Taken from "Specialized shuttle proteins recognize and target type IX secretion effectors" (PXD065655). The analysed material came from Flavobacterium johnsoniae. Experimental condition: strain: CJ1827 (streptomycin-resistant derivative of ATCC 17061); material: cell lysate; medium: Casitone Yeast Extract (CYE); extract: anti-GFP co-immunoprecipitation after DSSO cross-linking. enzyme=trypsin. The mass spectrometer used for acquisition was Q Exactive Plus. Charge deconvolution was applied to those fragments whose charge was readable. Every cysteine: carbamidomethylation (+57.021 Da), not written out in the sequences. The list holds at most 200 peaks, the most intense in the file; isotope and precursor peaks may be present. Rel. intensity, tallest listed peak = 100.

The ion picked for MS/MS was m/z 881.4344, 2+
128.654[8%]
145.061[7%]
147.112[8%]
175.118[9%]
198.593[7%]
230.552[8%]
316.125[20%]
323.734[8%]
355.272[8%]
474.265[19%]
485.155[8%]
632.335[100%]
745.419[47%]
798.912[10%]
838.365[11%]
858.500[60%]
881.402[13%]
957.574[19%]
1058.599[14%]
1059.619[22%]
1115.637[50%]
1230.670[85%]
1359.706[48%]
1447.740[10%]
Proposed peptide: GSGNSEN(deam)GTVLLGTGLER (weak, 40%)
Annotation:
- b2, 145.061
- y1, 175.118
- b4, 316.125
- y4, 474.265
- y6, 632.335
- y7, 745.419
- y8, 858.500
- y9, 957.574
- y11, 1115.637
- y12, 1230.670
- y13, 1359.706